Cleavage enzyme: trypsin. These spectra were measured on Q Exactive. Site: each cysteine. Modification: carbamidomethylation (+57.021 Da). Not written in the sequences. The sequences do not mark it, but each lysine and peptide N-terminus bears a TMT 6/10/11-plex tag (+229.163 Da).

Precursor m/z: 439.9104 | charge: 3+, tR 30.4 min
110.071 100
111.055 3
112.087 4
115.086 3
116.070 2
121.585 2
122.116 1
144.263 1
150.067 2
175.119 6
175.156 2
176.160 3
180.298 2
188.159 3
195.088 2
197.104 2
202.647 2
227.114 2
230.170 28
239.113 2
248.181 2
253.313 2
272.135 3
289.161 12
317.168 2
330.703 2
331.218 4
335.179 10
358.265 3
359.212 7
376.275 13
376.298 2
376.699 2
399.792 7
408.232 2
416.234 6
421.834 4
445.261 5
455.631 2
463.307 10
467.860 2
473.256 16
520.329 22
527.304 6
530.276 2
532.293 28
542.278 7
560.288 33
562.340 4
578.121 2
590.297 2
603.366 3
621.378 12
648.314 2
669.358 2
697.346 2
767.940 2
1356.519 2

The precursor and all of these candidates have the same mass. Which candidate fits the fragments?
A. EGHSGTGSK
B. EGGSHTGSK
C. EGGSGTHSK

B, sequence EGGSHTGSK. In terms of matched b and y ions, the counts are 7 for A, 9 for B and 6 for C.

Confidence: very high
Fragment assignments: 110.071 is imm H, 230.170 is tag ion, 239.113 is internal HT, 331.218 is a1+, 358.265 is y1-H2O+, 359.212 is b1+, 376.275 is y1+, 416.234 is b2+, 445.261 is a3+, 463.307 is y2+, 473.256 is b3+, 520.329 is y3+, 532.293 is a4+, 542.278 is b4-H2O+, 560.288 is b4+, 603.366 is y4-H2O+, 621.378 is y4+, 697.346 is b5+